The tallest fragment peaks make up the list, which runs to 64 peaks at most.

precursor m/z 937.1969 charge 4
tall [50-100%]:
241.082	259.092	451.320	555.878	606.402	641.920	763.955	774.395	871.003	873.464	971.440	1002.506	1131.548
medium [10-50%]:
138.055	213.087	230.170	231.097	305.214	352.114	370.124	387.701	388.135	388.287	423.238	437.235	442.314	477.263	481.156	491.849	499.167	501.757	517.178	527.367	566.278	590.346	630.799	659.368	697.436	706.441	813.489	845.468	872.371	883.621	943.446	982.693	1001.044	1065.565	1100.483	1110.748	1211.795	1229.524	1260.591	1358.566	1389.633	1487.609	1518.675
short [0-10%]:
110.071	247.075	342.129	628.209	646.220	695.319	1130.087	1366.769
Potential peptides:
- (+304.21)-GDLS(+79.97)DVEEEEEEEMDVDEATGAVK(+304.21)K(+304.21) | 0.99
PTMs: a TMTpro tag on the N-terminus, phosphorylation on S4, a TMTpro tag on K24 and a TMTpro tag on K25 | Molecular formula: C135[13C]21H253N30[15N]6O64PS | Theoretical neutral mass: 3744.7634 Da | Matched intensity: 82% | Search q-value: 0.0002 | From protein: Paired amphipathic helix protein Sin3a (SIN3A, Q96ST3) | Position in protein: 829-853 | Neutral mass: 3744.758 Da | Order not shown by the fragments: G1-D2, S4-D5, E13-M14
Fragment annotation:
y(1) 451.320
y(2) 883.621
y(2)²⁺ 442.314
y(3) 982.693
y(3)²⁺ 491.849
y(4)²⁺ 527.367
y(5) 1110.748
y(5)²⁺ 555.878
y(6) 1211.795
y(6)²⁺ 606.402
y(7)²⁺ 641.920
y(8)²⁺ 706.441
y(9)²⁺ 763.955
y(10)²⁺ 813.489
y(11)²⁺ 871.003
y(13)²⁺ 1001.044
y(14)²⁺ 1065.565
y(15)²⁺ 1130.087
b(2) 477.263
b(3) 590.346
b(5) 872.371
b(6) 971.440
b(7) 1100.483
b(8) 1229.524
b(9) 1358.566
b(10) 1487.609
y(8)-H2O²⁺ 697.436
b(4)-H3PO4 659.368
b(5)-H3PO4 774.395
b(6)-H3PO4 873.464
b(7)-H3PO4 1002.506
b(8)-H3PO4 1131.548
b(9)-H3PO4 1260.591
b(10)-H3PO4 1389.633
b(11)-H3PO4 1518.675
a(6) 943.446
int EE-CO 231.097
int EE-H2O 241.082
int MD 247.075
int EE 259.092
int EEE-H2O 370.124
int EEE 388.135
int EEEE 517.178
whole tag 305.214

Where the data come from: The sample was prepared from Homo sapiens. Conditions of this sample: strain: HEC-50B; material: cells; time: 12 days culture; extract: phosphopeptides (Fe-NTA enrichment); mixed conditions: wild type and MAPK14 knockout, 2D monolayer and 3D spheroid; fraction: 4. Protease used: trypsin. Instrument: Orbitrap Exploris 480, HCD.